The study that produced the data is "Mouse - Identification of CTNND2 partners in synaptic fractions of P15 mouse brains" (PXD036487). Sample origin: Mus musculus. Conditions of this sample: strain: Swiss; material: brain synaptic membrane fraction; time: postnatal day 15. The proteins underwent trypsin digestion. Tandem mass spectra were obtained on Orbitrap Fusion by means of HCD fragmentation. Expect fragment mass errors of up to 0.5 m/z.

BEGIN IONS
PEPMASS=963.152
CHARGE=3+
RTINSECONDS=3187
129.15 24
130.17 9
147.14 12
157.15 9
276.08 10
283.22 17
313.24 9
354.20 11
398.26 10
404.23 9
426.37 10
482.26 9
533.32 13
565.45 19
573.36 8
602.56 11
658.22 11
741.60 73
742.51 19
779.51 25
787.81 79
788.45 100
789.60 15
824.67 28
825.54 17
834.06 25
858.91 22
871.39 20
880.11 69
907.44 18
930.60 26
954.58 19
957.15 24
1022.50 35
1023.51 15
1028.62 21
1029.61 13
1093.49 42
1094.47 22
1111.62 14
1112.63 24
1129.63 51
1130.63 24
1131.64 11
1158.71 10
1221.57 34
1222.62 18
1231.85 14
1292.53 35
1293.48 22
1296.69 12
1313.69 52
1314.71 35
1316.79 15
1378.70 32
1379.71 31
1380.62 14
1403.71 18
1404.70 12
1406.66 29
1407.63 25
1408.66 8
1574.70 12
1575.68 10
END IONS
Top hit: GVVGLFK(+14.02)AQNTPSPGQAQADSSSLEQEK (confidence 0.85)
Elemental formula: C123H199N35O45
Calculated mass: 2886.4359 Da
Cleavages seen: 17 of 27
From protein: Myotubularin-related protein 5 (Sbf1, Q6ZPE2)
Position in protein: 1216-1243
Stretches of unproven order: G1-V2, K7-N10, P12-S13, P14-Q16, S21-L24
Peaks accounted for:
147.14 y1
276.08 y2
404.23 y3
533.32 y4
907.44 y8
1022.50 y9
1093.49 y10
1221.57 y11
1292.53 y12
1574.70 y15
787.81 y15^2+
880.11 y17^2+
930.60 y18^2+
1231.85 y23^2+
1316.79 y25^2+
157.15 b2
313.24 b4
426.37 b5
573.36 b6
1028.62 b10
1129.63 b11
565.45 b11^2+
1313.69 b13
834.06 b17^2+
1403.71 y13-17
1406.66 y27-18^2+
1111.62 b11-18
1296.69 b13-17
398.26 a5
129.15 a2 or y1-18
1112.63 b11-17 or b23-18^2+
957.15 precursor-18^3+
1023.51 y9 isotope
1029.61 b10 isotope
1094.47 y10 isotope
1130.63 b11 isotope
1222.62 y11 isotope
1293.48 y12 isotope
1314.71 b13 isotope
1404.70 y13-17 isotope
1575.68 y15 isotope